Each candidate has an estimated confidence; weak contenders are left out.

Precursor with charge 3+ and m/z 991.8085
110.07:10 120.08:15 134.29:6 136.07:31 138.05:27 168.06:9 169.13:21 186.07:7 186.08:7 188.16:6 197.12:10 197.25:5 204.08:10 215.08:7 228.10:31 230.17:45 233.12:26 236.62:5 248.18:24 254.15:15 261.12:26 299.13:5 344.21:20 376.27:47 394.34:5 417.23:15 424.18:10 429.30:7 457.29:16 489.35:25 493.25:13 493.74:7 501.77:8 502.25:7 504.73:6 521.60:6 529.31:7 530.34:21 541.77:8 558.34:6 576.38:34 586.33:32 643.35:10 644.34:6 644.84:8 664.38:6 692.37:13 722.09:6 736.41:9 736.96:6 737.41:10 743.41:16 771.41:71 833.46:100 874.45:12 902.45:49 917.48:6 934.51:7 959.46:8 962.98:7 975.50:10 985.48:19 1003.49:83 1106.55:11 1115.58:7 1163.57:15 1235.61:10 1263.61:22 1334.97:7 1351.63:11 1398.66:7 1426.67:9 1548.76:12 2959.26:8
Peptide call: [+229.1629]-NIEGQMTPYYPVGMGN[+0.9840]GTPC[+57.0215]SLK[+229.1629]
Match confidence: fairly confident
Mods: a TMT 6/10/11-plex tag on the N-terminus, deamidation on N16, carbamidomethylation on C20 and a TMT 6/10/11-plex tag on K23
Calculated mass: 2972.4488 Da
Error: -15.2 ppm
Explained intensity: 71%
Bonds covered: 18 of 22
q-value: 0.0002
Source protein: Endoplasmic reticulum lectin 1 (Erlec1, Q8VEH8)
Species: Mus musculus
Fragment annotation: 376.27 is y1; 489.35 is y2; 576.38 is y3; 736.41 is y4; 833.46 is y5; 417.23 is y5++; 934.51 is y6; 1106.55 is y8; 1163.57 is y9; 1351.63 is y11; 344.21 is b1; 457.29 is b2; 586.33 is b3; 643.35 is b4; 771.41 is b5; 902.45 is b6; 1003.49 is b7; 1263.61 is b9; 1426.67 is b10; 917.48 is y6-NH3; 985.48 is b7-H2O; 429.30 is a2; 558.34 is a3; 743.41 is a5; 874.45 is a6; 975.50 is a7; 1235.61 is a9; 1398.66 is a10; 169.13 is int(PV-CO); 186.08 is int(GQ); 197.12 is int(PV); 233.12 is int(PY-CO); 254.15 is int(PVG); 261.12 is int(PY); 424.18 is int(PYY); 136.07 is imm(Y); 230.17 is cleaved tag

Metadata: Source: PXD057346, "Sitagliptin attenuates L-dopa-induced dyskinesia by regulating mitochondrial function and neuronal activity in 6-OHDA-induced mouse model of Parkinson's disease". The sample comes from Mus musculus. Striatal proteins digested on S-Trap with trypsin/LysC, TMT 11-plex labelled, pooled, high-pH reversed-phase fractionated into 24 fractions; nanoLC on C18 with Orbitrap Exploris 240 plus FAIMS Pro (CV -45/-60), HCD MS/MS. Sample details: run type: fraction series; material: striatum; mixed conditions: vehicle + L-dopa and sitagliptin + L-dopa; fraction: fraction 03. Proteins were digested with trypsin. Measured on Orbitrap Exploris 240 (HCD).